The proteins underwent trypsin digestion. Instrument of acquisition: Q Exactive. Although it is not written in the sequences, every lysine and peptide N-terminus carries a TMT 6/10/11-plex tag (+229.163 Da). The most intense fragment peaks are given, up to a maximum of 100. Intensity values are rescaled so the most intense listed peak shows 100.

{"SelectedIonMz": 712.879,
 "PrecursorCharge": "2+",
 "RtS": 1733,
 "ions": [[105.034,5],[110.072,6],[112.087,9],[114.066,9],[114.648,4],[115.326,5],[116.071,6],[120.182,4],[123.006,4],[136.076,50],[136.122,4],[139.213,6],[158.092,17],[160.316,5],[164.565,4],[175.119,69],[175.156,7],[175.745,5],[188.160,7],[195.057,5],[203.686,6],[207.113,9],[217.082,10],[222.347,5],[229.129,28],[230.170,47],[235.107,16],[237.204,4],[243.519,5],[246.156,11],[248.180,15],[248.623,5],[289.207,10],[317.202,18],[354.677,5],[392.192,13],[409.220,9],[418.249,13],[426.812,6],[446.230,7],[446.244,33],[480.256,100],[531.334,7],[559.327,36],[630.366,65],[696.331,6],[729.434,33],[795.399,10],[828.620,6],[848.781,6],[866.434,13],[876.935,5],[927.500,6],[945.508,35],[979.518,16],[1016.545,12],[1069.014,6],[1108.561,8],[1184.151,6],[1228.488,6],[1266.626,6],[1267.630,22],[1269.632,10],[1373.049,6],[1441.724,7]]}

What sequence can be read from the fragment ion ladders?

The precursor, m/z 712.879 with charge state 2+, has neutral mass 1423.743 Da.

Beginning at water plus a proton (19.018), read the y ions from the C-terminus:
y1 175.119: +156.101 = R
y2 246.156: +71.037 = A
y3 409.220: +163.064 = Y
y4 480.256: +71.036 = A
y6 696.331: +216.075 = a gap (could be C + L/I, or D + T, or E + S, in either order)
y7 795.399: +99.068 = V
y8 866.434: +71.035 = A
y9 979.518: +113.084 = L/I
y10 1108.561: +129.043 = E
Gap between the last y ion and the whole peptide (MH+): 316.19 = S with the terminal +229.16

The b series is read from the N-terminus and starts from a proton (1.007):
b1 317.202: +316.195 = S with the terminal +229.16
b2 446.244: +129.042 = E
b3 559.327: +113.083 = L/I
b4 630.366: +71.039 = A
b5 729.434: +99.068 = V
b7 945.508: +216.074 = a gap (could be C + L/I, or D + T, or E + S, in either order)
b8 1016.545: +71.037 = A
Last b ion to whole peptide (MH+, less water): 390.20 = an unread stretch

Sequence with mass gaps: SELAV[gap 216.074]AYAR. Mass does not tell L from I, so L stands for either.

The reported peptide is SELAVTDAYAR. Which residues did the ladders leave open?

TD weighs 216.075, for the gap of 216.074.
Total: 1423.751 Da calculated, 1423.743 Da from the precursor.

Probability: 0.99
Peak labels: y4 at 480.256; y1 at 175.119; b4 at 630.366; imm(Y) at 136.076; cleaved tag at 230.170; b3 at 559.327; b7 at 945.508; b5 at 729.434; b2 at 446.244; y2-NH3 at 229.129; b1 at 317.202; y1-NH3 at 158.092; y9 at 979.518; internal AY at 235.107; y8 at 866.434; y3-NH3 at 392.192; a2 at 418.249; b8 at 1016.545; y2 at 246.156; internal TD at 217.082; y7 at 795.399; a1 at 289.207; y3 at 409.220; imm(R-NH3) at 112.087; internal AY-CO at 207.113; y10 at 1108.561; a3 at 531.334; b7-H2O at 927.500; y6 at 696.331